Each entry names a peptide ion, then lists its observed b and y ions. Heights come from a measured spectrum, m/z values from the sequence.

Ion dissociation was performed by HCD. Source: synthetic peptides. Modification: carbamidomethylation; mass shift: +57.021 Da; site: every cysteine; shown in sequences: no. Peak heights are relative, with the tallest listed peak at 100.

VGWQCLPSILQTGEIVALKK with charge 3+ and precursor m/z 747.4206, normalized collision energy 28
147.113: 7 = y1
157.097: 5 = b2
275.208: 7 = y2
343.176: 16 = b3
388.292: 4 = y3
429.276: 2 = y8++
459.329: 10 = y4
471.235: 17 = b4
479.800: 10 = y9++
543.830: 4 = y10++
558.397: 7 = y5
600.372: 13 = y11++
631.266: 8 = b5
656.914: 1 = y12++
671.481: 6 = y6
744.350: 24 = b6
748.956: 100 = y14++
800.524: 6 = y7
805.498: 37 = y15++
857.545: 35 = y8
885.513: 67 = y16++
928.435: 11 = b8
949.543: 36 = y17++
958.593: 44 = y9
1041.519: 17 = b9
1071.093: 10 = y19++
1086.652: 27 = y10
1154.603: 7 = b10
1199.736: 12 = y11
1496.905: 7 = y14

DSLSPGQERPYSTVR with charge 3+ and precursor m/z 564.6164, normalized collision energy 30
175.119: 3 = y1
203.066: 6 = b2
316.150: 4 = b3
403.182: 4 = b4
439.746: 2 = y7++
504.267: 1 = y8++
568.296: 2 = y9++
596.807: 10 = y10++
645.333: 100 = y11++
688.849: 67 = y12++
722.383: 3 = y6
745.392: 20 = y13++

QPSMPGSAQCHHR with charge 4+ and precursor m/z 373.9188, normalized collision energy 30
175.119: 100 = y1
226.119: 17 = b2
305.137: 8 = y4++
312.178: 45 = y2
313.151: 12 = b3
350.495: 23 = y9+++
404.685: 27 = y6++
444.191: 16 = b4
448.201: 32 = y7++
449.237: 29 = y3
476.712: 49 = y8++
525.238: 45 = y9++
609.267: 46 = y4
737.326: 17 = y5
895.395: 8 = y7
952.417: 20 = y8